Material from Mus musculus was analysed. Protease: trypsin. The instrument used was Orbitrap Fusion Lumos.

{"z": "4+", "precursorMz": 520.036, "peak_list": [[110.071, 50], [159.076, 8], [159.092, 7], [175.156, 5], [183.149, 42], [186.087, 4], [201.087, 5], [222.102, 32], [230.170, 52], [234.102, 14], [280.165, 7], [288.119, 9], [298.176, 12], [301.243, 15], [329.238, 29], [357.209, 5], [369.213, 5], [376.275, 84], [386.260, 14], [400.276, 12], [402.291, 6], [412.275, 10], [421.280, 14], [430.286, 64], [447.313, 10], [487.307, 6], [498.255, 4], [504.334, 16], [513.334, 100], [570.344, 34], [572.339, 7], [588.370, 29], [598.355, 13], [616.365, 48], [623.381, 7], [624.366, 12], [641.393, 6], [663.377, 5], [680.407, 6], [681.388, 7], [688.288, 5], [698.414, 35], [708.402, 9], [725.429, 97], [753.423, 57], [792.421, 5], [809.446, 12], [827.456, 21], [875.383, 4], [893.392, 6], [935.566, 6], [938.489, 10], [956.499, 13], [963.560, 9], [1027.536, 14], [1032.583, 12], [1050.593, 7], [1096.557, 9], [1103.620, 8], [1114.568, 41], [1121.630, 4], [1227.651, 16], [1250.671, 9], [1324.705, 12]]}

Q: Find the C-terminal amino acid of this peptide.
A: It is lysine (K).

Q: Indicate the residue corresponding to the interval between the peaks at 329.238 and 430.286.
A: The distance between the peaks is 101.048, which fits the residue mass of threonine (T), 101.048.

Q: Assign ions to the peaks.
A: 376.28 -> y1; 513.33 -> y2; 641.39 -> y3; 698.41 -> y4; 827.46 -> y5; 956.50 -> y6; 1027.54 -> y7; 1114.57 -> y8; 1227.65 -> y9; 1324.71 -> y10; 329.24 -> b1; 430.29 -> b2; 616.37 -> b3; 753.42 -> b4; 963.56 -> b6; 1050.59 -> b7; 1121.63 -> b8; 1250.67 -> b9; 623.38 -> y3-H2O; 624.37 -> y3-NH3; 680.41 -> y4-H2O; 681.39 -> y4-NH3; 809.45 -> y5-H2O; 938.49 -> y6-H2O; 1096.56 -> y8-H2O; 412.28 -> b2-H2O; 598.36 -> b3-H2O; 1032.58 -> b7-H2O; 1103.62 -> b8-H2O; 301.24 -> a1; 402.29 -> a2; 588.37 -> a3; 725.43 -> a4; 935.57 -> a6; 159.08 -> int SA; 186.09 -> int GQ; 201.09 -> int AE; 280.17 -> int PLS-H2O; 288.12 -> int SAE; 298.18 -> int PLS; 369.21 -> int PLSA; 498.26 -> int PLSAE; 110.07 -> imm. H; 159.09 -> imm. W; 230.17 -> cleaved tag

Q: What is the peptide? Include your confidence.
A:
1. (+229.16)-VTWHPLSAEEGQHK(+229.16)	high

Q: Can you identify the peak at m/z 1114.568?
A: m/z 1114.568, ion y8, the last 8 residues (SAEEGQHK), charge 1+.

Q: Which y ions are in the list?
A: y1, y2, y3, y4, y5, y6, y7, y8, y9 and y10.